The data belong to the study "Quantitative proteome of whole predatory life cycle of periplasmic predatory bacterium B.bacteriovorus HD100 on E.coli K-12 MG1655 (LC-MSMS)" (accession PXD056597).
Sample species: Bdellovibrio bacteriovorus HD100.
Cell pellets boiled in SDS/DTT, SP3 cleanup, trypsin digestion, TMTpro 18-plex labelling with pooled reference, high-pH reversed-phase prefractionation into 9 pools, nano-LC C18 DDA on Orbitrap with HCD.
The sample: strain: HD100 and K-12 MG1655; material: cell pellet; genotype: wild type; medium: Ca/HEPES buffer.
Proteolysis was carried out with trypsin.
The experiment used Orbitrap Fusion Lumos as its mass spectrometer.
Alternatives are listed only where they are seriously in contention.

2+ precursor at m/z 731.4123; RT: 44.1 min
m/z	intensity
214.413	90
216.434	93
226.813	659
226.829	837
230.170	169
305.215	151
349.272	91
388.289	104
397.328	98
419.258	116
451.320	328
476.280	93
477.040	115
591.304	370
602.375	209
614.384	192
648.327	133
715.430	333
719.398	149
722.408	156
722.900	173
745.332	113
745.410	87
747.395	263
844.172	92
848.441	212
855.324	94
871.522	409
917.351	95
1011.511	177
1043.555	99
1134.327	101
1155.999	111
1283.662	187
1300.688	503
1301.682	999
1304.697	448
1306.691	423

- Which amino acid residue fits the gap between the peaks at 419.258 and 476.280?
  The gap is 57.022, which matches glycine (G), residue mass 57.021.

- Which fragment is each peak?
  y1	451.320
y2	614.384
y3	715.430
y5	871.522
b1	419.258
b2	476.280
b3	591.304
b4	648.327
b5	747.395
b6	848.441
b7	1011.511
a5	719.398
precursor-H2O^2+	722.408
precursor-NH3^2+	722.900
whole tag	305.215

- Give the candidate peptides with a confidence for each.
  [TMTpro]-NGDGVTYK[TMTpro]
Assignment confidence: 0.99
Could also be: n/a

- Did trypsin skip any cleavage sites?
  Zero.

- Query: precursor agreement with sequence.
  The calculated m/z is 731.4133, so the error is -1.4 ppm.